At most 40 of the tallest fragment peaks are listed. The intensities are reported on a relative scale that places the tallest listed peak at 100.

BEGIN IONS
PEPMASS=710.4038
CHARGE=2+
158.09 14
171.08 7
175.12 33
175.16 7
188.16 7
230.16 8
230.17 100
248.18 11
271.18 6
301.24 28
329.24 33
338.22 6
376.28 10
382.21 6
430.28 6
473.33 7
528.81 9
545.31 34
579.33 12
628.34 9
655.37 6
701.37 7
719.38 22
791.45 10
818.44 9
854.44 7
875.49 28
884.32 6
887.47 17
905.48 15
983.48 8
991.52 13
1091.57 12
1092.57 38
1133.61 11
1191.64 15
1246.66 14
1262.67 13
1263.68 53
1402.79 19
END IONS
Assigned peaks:
175.12 y1 +R
875.49 y8
1091.57 y10 +TD
329.24 b1 +(tmt)-V
430.28 b2 +T
545.31 b3 +D
719.38 b5 +SS
818.44 b6 +V
905.48 b7 +S
158.09 y1-NH3
271.18 y2-NH3
701.37 b5-H2O
887.47 b7-H2O
301.24 a1
230.17 whole tag
Candidate sequences:
1. (tmt)-VTDSSVSVQLR (confidence 99%)
Theoretical neutral mass: 1418.7932 Da; Precursor mass error: -0.1 ppm; Share of listed intensity explained: 54%; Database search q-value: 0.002; From protein: F-box only protein 50 (Nccrp1, G3X9C2); Protein positions: 255-265; Order not fixed by the main ion series: V8-L10

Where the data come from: In terms of species, the sample is from Mus musculus. Organ cryosections UV-crosslinked (254 nm) or not, lysed, poly(A) RNPs captured on LNA2.T beads and RNase-eluted; SP3 digestion, TMT10plex labelling, high-pH fractionation; nano-LC C18 on Orbitrap Fusion Lumos, positive DDA. Enzyme used for proteolysis: trypsin. Data were collected on Orbitrap Fusion Lumos.